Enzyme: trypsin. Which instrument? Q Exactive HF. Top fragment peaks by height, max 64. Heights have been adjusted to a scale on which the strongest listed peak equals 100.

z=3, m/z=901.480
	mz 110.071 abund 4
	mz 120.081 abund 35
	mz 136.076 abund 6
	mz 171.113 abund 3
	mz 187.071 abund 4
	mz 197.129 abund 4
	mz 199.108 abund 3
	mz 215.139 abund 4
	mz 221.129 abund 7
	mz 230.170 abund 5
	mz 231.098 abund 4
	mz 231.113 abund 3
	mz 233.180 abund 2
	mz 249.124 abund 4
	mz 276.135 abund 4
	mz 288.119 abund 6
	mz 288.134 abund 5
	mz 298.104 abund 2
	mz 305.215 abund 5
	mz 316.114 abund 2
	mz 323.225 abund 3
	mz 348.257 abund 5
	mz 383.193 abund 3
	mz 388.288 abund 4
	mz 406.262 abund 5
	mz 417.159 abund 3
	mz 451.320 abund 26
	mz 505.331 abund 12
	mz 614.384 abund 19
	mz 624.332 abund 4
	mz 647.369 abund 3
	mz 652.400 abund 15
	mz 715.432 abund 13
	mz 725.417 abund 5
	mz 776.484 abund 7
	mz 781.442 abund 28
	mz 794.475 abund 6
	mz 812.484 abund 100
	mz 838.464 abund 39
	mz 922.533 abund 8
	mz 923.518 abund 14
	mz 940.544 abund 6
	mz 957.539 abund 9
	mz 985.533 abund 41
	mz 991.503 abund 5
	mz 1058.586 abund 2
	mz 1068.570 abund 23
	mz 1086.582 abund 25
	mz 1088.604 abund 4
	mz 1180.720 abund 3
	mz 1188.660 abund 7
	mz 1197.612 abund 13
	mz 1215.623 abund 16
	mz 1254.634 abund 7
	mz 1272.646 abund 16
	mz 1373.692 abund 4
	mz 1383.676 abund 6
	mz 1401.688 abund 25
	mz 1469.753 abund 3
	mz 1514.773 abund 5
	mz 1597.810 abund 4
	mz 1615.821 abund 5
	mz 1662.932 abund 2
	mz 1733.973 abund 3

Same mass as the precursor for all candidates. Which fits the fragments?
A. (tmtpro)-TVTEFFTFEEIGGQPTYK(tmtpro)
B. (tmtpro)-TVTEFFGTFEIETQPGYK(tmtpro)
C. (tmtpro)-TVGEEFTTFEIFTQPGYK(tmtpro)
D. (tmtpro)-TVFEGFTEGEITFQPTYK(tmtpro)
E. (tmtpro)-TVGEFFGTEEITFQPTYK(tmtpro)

Candidate D.

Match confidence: near certain
Annotation:
y1 451.320
y2 614.384
y3 715.432
y4 812.484
y5 940.544
y7 1188.660
b1 406.262
b2 505.331
b3 652.400
b4 781.442
b5 838.464
b6 985.533
b7 1086.582
b8 1215.623
b9 1272.646
b10 1401.688
b11 1514.773
b12 1615.821
y4-H2O 794.475
y5-H2O 922.533
y5-NH3 923.518
b7-H2O 1068.570
b8-H2O 1197.612
b9-H2O 1254.634
b10-H2O 1383.676
b12-H2O 1597.810
a6 957.539
a7 1058.586
a10 1373.692
int PT-CO 171.113
int EG 187.071
int IT-H2O 197.129
int PT 199.108
int IT 215.139
int FT-CO 221.129
int TE 231.098
int FT-H2O 231.113
int FT 249.124
int FQ 276.135
int TEG 288.119
int EGE-H2O 298.104
int EGE 316.114
int TEGE 417.159
imm(F) 120.081
imm(Y) 136.076
intact tag 305.215